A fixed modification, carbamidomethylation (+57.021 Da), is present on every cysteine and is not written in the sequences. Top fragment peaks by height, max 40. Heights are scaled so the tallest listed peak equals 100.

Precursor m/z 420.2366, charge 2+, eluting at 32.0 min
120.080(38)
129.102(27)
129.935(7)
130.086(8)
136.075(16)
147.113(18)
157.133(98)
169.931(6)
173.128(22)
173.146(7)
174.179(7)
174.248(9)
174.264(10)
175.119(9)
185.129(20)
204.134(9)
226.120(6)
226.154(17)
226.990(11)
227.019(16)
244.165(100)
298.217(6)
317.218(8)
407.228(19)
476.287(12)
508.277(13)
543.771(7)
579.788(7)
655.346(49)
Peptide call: ALFTYPK
Assignment confidence: 0.99
Modified residues: none | Molecular formula: C42H62N8O10 | Calculated monoisotopic mass: 838.4589 Da | Precursor error: -0.3 ppm | Backbone bonds with an ion: 5 of 6 | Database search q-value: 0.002 | Protein's organism: Homo sapiens
Fragment assignments: y1 at 147.113, y2 at 244.165, y3 at 407.228, y4 at 508.277, y5 at 655.346, b2 at 185.129, y1-H2O at 129.102, y1-NH3 at 130.086, y2-H2O at 226.154, a2 at 157.133, F immonium at 120.080, Y immonium at 136.075

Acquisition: Taxon: Homo sapiens. The sample: treatment: bait: KAT6A-P300 fusion. Proteins were cut into peptides with trypsin. Instrument = Orbitrap Exploris 480; fragmentation = HCD.